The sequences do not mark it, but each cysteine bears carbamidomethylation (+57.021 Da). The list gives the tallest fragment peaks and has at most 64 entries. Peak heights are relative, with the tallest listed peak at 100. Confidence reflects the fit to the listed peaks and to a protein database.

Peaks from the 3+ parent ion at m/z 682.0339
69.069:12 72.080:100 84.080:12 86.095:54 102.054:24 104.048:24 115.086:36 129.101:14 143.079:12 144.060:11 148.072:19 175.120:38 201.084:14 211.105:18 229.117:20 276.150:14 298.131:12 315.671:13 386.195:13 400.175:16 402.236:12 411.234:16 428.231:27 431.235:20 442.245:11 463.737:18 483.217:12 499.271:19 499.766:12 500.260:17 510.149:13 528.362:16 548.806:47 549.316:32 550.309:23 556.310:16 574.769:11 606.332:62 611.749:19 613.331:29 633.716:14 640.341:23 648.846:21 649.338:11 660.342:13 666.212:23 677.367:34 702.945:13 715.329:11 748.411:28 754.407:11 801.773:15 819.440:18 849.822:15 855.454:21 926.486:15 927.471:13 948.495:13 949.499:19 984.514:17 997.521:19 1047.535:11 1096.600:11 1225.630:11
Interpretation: ISNQLGLEAAVEAAAGFLNR, probability 99%
Chemical formula: C89H146N26O29 | From protein: pyruvate decarboxylase (L484_006154, W9S7M4) | Precursor neutral mass: 2043.080 Da
Peak identities:
72.080  immonium V
86.095  immonium L/I
102.054  immonium E
175.120  y1
549.316  y4
556.310  b5
606.332  y5
613.331  b6
660.342  y6-NH3
677.367  y6
748.411  y7
819.440  y8
855.454  b8
926.486  b9
948.495  y9
997.521  b10
1096.600  b11
1225.630  b12

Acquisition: Species sampled: Morus alba. Conditions of this sample: material: suspension culture cells; extract: total protein, phenol extraction, tryptic digest; time: 24 h. Digestion enzyme: trypsin. MS2 spectra: CID, acquired on 6550 iFunnel Q-TOF LC/MS.